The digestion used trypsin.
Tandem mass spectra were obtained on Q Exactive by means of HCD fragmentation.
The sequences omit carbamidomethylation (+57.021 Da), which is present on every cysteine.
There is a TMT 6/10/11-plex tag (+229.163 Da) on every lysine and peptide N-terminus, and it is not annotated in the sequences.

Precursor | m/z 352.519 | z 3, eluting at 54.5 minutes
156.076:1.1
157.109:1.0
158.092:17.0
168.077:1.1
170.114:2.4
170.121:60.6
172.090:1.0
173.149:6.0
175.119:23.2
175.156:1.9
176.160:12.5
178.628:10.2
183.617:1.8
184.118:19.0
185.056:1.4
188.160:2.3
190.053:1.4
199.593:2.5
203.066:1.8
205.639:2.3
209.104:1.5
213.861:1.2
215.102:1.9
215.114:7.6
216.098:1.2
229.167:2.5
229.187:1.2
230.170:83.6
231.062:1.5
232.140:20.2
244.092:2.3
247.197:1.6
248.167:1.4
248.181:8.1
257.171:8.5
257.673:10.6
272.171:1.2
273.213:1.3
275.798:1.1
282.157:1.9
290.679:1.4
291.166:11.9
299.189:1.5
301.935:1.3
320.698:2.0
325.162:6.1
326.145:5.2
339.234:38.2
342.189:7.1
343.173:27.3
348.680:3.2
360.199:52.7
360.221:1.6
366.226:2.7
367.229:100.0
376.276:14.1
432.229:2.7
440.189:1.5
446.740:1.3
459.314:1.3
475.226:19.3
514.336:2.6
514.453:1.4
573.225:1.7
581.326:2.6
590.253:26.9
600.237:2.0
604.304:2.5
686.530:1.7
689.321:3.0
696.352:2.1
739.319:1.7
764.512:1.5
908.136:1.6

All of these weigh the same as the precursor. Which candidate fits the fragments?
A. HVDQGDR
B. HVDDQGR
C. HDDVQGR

Candidate B: HVDDQGR. Matched b and y ions stand at 8 for A, 12 for B and 8 for C.

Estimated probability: 99%
Fragment ions: y(1)-H2O = 157.109; y(1)-NH3 = 158.092; y(3)-NH3^2+ = 172.090; y(1) = 175.119; b(1)^2+ = 184.118; DD-CO internal = 203.066; VD internal = 215.102; y(2)-NH3 = 215.114; DQ-CO internal = 216.098; cleaved tag = 230.170; DD internal = 231.062; y(2) = 232.140; DQ internal = 244.092; b(3)-H2O^2+ = 282.157; b(3)^2+ = 291.166; a(1) = 339.234; y(3)-H2O = 342.189; y(3)-NH3 = 343.173; b(4)^2+ = 348.680; y(3) = 360.199; b(1) = 367.229; y(4) = 475.226; y(5)-NH3 = 573.225; b(3) = 581.326; y(5) = 590.253; y(6) = 689.321; b(4) = 696.352